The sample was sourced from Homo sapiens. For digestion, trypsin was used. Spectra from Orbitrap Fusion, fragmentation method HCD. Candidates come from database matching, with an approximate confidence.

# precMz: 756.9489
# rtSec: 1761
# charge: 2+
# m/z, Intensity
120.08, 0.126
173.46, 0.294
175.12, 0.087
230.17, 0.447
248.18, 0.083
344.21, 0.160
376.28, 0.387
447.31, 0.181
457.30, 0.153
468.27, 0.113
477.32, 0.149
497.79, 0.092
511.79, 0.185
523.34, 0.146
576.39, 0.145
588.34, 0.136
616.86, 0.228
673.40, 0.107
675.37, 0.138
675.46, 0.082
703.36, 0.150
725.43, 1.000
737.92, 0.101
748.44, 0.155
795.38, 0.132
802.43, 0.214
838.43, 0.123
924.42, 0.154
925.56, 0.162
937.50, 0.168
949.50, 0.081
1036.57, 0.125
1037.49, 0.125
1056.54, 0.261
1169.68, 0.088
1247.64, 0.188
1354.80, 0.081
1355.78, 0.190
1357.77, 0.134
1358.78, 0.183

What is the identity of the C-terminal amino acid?
Lysine [K].

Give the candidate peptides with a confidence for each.
1. (+229.16)-NLMSYVVTK(+229.16), probability 0.99

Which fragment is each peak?
230.17 is tag ion, 344.21 is b1, 376.28 is y1, 457.30 is b2, 477.32 is y2, 576.39 is y3, 588.34 is b3, 675.37 is b4, 675.46 is y4, 838.43 is b5, 925.56 is y6, 937.50 is b6, 1036.57 is b7, 1169.68 is y8

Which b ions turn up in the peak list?
b1, b2, b3, b4, b5, b6 and b7.

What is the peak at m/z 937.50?
The peak at m/z 937.50 is the ion b6, which here means the first 6 residues (NLMSYV), charge 1+.

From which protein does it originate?
LETM1 domain-containing protein 1 (LETMD1, Q6P1Q0), residues 55 to 63.

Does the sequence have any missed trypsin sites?
Count: 0.